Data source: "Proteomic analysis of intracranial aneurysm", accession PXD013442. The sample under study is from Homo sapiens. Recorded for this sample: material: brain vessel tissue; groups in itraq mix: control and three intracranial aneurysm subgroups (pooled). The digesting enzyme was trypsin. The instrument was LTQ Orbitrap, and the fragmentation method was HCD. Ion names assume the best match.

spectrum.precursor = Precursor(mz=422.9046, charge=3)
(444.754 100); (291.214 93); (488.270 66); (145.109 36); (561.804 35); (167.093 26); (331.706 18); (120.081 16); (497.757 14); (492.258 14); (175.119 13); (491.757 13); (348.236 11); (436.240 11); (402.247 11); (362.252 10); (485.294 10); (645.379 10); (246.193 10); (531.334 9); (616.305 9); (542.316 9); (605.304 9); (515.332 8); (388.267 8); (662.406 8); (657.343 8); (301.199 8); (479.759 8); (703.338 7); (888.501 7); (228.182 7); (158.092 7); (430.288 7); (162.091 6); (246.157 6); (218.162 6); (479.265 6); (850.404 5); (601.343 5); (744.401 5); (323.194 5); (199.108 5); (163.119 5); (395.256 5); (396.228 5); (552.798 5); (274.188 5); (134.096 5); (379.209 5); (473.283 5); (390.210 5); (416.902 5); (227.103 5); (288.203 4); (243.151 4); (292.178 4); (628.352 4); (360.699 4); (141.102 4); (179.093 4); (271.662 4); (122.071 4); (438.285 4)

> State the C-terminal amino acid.
Lysine, K.

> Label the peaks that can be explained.
291.21: y1 +K[iTRAQ4plex]
662.41: y4 +NTR
331.71: y4++
396.23: y5++ +E
888.50: y6 +P
444.75: y6++
488.27: y7++ +S
292.18: b1 +[iTRAQ4plex]-F
379.21: b2 +S
605.30: b4 +PE
274.19: y1-NH3
430.29: y2-NH3
531.33: y3-NH3
645.38: y4-NH3
323.19: y4-NH3++
436.24: y6-NH3++
479.27: y7-H2O++
479.76: y7-NH3++
416.90: p-H2O+++
199.11: internal PE-CO
227.10: internal PE
120.08: imm(F)
145.11: tag ion

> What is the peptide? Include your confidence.
[iTRAQ4plex]-FSPENTRK[iTRAQ4plex], 0.99

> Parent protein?
Antithrombin-III (SERPINC1, P01008), residues 261 to 268 (shared; other genes: 1).

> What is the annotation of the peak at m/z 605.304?
m/z 605.304 is assigned as b4, that is, the first 4 residues (FSPE), charge 1+.

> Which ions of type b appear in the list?
b1, b2 and b4.